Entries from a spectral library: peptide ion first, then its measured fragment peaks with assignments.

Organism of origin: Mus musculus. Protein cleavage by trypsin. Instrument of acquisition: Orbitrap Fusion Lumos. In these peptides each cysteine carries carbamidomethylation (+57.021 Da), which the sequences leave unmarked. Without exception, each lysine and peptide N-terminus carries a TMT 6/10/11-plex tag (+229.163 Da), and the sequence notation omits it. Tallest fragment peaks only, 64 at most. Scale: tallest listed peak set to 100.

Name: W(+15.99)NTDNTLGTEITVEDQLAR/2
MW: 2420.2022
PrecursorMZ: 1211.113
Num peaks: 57
138.0551 20
142.3853 4
158.0926 5 y1-NH3
168.0660 4
173.1497 6
175.1192 29 y1
176.1599 9
186.1532 8
188.1597 12
197.1286 4 internal-TL-H2O
199.0718 4
215.1385 4 internal-TL
227.1028 4
229.1296 5 y2-NH3
230.1705 100 tag ion
244.0935 4 internal-DQ
270.1086 5
273.2123 5
326.1714 6
327.1299 4
332.7348 3
345.1978 4
355.1252 7
388.2368 4
404.2496 8 a1
429.2629 4
432.2443 22 b1
445.2524 8
469.2878 7 y4-H2O
470.2723 7 y4-NH3
480.2244 4
487.2992 55 y4
517.2826 6
518.2908 6 a2
546.2872 13 b2
602.3247 13 y5
631.3252 8
731.3663 5 y6
762.3630 31 b4
775.8459 4
830.4341 5 y7
859.5148 4
876.4072 10 b5
903.4440 5
931.4857 8 y8
949.4560 10 a6
977.4536 10 b6
1044.5713 6 y9
1090.5381 7 b7
1147.5619 5 b8
1331.6776 8 y12
1377.6471 5 b10
1444.7621 8 y13
1500.7299 5
1545.8124 4 y14
1615.8209 4
1659.8584 8 y15
Probability: 90%

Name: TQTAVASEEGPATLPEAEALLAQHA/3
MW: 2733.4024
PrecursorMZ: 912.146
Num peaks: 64
136.0759 10
141.1024 12 internal-PA-CO
155.0819 17 internal-GP
166.3419 6
169.0975 19 internal-PA
178.3027 10
185.7282 6
186.0189 7
187.1444 7
199.1079 15 internal-PE-CO
201.0871 7 internal-EA
217.0823 9 internal-SE
226.1190 16 internal-GPA
227.1031 29 internal-PE
227.1142 46 y2
230.1706 29 tag ion
238.1189 8
240.1349 8
241.0822 11
249.0983 8
252.1346 55 internal-PAT-H2O
266.1136 8
270.1456 13 internal-PAT
272.1248 8 internal-AEA
298.1404 27 internal-PEA
309.1564 18
331.2182 11 b1
337.1630 12 y3-H2O
338.1470 13 y3-NH3
355.1742 7 y3
385.2088 10 internal-AEAL
426.2088 13 y4
427.1825 28 internal-PEAE
459.2775 17 b2
470.2273 11
477.3985 6
489.3609 9
498.2204 27 internal-PEAEA
532.3312 8 a3
539.2952 8 y5
542.3154 7 b3-H2O
560.3250 49 b3
583.3087 14
593.2996 7
603.3678 10 a4
611.3039 24 internal-PEAEAL
631.3623 100 b4
702.4340 16 a5
703.4460 6
724.3871 9
730.4304 85 b5
731.8768 7
801.4677 68 b6
870.4885 13 b7-H2O
888.5012 25 b7
897.8693 6
999.5303 7 b8-H2O
1017.5413 30 b8
1146.5841 40 b9
1149.5909 17 y11
1185.5959 8 b10-H2O
1203.6040 40 b10
1731.2311 7
1855.0625 8
Probability: 99%

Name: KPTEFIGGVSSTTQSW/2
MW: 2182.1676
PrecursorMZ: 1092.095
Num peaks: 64
159.0921 9 imm W
171.0768 7
175.0717 4 internal-SS
176.1600 6
185.0925 7
188.0710 21
195.0770 5
198.0877 7 internal-QS-H2O
199.0717 5
205.0976 20 y1
212.1034 4 internal-TQ-H2O
216.0984 9 internal-QS
230.1140 16 internal-TQ
230.1707 65 tag ion
240.0983 4
254.1140 5
258.1089 5
272.1247 4
292.1297 12 y2
294.2182 5
295.1406 4
310.1403 4 internal-PTE-H2O
313.1512 5
317.1464 5 internal-TQS
328.1510 5 internal-PTE
359.1572 5
376.2762 4
385.1521 4
393.2690 4
402.1782 8 y3-H2O
443.7924 14
457.2890 5
457.7898 50
475.2195 9 internal-PTEF
517.3268 30
531.3242 58
559.4341 33 a1
573.8683 21
586.4261 6
587.4289 100 b1
587.8662 28
616.3770 42
630.8906 7
644.3877 4
644.8878 84 b8++
680.4251 18
694.4222 22 b9++
728.9324 13 b10-H2O++
733.4822 4
737.9382 12 b10++
763.4426 5
772.4468 5 b11-H2O++
785.5292 5 b3
886.5770 12 a4
914.5712 31 b4
1033.6438 19 a5
1061.6388 31 b5
1131.6451 4
1146.7271 8 a6
1174.7225 13 b6
1231.7426 10 b7
1288.7665 21 b8
1359.8387 9 a9
1387.8315 7 b9
Probability: 99%